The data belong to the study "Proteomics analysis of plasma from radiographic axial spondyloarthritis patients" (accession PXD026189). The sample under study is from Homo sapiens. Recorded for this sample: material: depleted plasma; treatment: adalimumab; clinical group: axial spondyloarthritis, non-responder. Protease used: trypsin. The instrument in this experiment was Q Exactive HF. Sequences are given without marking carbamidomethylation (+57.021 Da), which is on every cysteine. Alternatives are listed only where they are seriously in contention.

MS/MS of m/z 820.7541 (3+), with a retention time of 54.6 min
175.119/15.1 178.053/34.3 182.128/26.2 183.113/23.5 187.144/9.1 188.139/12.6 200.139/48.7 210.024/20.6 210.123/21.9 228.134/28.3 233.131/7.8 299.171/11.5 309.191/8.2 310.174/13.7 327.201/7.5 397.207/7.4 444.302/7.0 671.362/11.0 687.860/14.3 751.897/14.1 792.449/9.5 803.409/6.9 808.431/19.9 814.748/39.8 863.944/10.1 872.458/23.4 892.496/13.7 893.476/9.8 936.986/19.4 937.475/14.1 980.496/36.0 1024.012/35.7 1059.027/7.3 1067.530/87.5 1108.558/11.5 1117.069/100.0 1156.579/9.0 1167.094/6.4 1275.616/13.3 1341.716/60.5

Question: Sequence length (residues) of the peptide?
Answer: The peptide is 21 residues long.

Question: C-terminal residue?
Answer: Arginine (R)

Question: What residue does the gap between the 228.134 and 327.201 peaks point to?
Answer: A gap of 99.067 fits valine (V), residue mass 99.068.

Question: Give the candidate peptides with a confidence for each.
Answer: QVVSSSEQLQSCQAEIIELRR (99%)

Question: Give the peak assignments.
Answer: 175.12: y1; 200.14: a2; 210.12: b2-H2O; 228.13: b2; 309.19: b3-H2O; 310.17: b3-NH3; 327.20: b3; 397.21: b4-NH3; 444.30: y3; 687.86: y11++; 751.90: y12++; 808.43: y13++; 814.75: parent-H2O+++; 863.94: y14-NH3++; 872.46: y14++; 936.99: y15++; 980.50: y16++; 1024.01: y17++; 1059.03: y18-NH3++; 1067.53: y18++; 1108.56: y19-NH3++; 1117.07: y19++

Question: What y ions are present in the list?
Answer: y1, y3, y11, y12, y13, y14, y15, y16, y17, y18 and y19.

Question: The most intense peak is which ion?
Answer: m/z 1117.069: y19++, the last 19 residues (VSSSEQLQSCQAEIIELRR), charge 2+.

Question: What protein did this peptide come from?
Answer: Keratin, type I cuticular Ha4 (KRT34, O76011), residues 257 to 277; number of other genes with the same peptide: 1.